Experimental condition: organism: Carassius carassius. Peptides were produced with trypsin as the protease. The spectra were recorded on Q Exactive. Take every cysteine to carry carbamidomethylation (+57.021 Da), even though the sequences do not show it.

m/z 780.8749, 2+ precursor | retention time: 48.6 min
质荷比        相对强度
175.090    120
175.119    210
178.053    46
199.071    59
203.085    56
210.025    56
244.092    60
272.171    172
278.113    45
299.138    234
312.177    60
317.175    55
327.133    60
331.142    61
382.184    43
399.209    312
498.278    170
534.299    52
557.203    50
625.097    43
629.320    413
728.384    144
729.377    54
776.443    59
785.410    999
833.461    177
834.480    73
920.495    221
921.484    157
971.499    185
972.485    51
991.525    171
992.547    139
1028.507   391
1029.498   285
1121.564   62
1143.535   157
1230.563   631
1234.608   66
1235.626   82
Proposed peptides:
  YYNEASGNKYVPR	0.99
Mods: none
Molecular formula: C70H101N19O22
Monoisotopic mass: 1559.7369 Da
Share of listed intensity explained: 22%
Cleavages seen: 8 of 12
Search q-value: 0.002
Specificity: one end was not made by the enzyme
Order taken from the database: N3-E4, N8-K9, Y10-V11
Ions assigned: 175.119 y1 | 272.171 y2 | 534.299 y4 | 776.443 y6 | 833.461 y7 | 920.495 y8 | 991.525 y9 | 1234.608 y11 | 327.133 b2 | 299.138 a2